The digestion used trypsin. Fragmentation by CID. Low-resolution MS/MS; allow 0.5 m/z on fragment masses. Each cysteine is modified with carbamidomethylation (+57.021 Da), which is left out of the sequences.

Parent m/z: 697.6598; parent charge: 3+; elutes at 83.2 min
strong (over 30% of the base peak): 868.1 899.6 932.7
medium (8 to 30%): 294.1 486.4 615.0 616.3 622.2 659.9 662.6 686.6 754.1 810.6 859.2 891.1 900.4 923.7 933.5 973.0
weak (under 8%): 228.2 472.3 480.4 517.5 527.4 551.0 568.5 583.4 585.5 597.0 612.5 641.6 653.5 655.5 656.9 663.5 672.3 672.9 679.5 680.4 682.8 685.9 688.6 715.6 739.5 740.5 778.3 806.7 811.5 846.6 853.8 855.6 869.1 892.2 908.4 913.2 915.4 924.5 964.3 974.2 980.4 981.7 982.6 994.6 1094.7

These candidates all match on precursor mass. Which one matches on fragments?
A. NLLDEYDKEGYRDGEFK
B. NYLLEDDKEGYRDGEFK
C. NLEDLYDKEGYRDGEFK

C: NLEDLYDKEGYRDGEFK. Tally of matched b and y ions: 13 for A, 9 for B and 16 for C.

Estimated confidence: 99%
Annotated peaks: 932.7 is y15++; 899.6 is b15++; 868.1 is y14++; 923.7 is y15-H2O++; 810.6 is y13++; 754.1 is y12++; 615.0 is y10++; 659.9 is y16+++; 859.2 is y14-H2O++ or y14-NH3++; 294.1 is y2+; 616.3 is y15-H2O+++ or y15-NH3+++; 486.4 is y8++; 973.0 is b16++; 622.2 is y15+++; 672.3 is y11++; 480.4 is y4+; 585.5 is b5+; 228.2 is b2+; 472.3 is b4+